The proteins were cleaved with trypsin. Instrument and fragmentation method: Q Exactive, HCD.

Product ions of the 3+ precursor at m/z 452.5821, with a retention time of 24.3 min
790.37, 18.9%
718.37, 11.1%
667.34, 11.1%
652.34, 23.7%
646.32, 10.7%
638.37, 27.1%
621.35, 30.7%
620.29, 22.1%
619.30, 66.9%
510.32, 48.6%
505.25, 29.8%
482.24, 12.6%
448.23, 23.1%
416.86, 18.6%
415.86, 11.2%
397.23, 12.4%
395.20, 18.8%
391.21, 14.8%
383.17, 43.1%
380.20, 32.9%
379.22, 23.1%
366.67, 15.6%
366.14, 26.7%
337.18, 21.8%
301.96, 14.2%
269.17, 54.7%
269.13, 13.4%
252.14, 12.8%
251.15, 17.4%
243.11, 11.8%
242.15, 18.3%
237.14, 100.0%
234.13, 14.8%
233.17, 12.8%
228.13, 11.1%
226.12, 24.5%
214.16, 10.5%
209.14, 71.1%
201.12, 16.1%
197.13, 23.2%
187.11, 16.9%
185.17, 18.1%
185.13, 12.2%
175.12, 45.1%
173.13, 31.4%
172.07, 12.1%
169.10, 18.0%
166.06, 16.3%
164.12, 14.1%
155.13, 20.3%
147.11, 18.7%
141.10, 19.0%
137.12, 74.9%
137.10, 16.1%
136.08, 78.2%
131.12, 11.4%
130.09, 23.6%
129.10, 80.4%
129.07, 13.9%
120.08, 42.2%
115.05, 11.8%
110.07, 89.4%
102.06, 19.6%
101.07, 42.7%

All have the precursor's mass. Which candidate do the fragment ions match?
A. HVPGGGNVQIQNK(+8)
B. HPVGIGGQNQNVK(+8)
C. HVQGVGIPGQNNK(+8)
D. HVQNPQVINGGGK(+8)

It is A, HVPGGGNVQIQNK(+8).

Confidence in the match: 99%
Identified fragments: {"Imm-Q": 101.07, "Imm-H": 110.07, "y1-18": 137.12, "y1": 155.13, "internal GGG": 172.07, "a2": 209.14, "b2": 237.14, "y2-17": 252.14, "internal PGGG": 269.13, "y2": 269.17, "y3-18": 379.22, "y3-17": 380.20, "internal PGGGN": 383.17, "b4": 391.21, "y3": 397.23, "b5": 448.23, "internal PGGGNV": 482.24, "b6": 505.25, "y4": 510.32, "b7": 619.30, "y5-17": 621.35, "y5": 638.37, "b8": 718.37}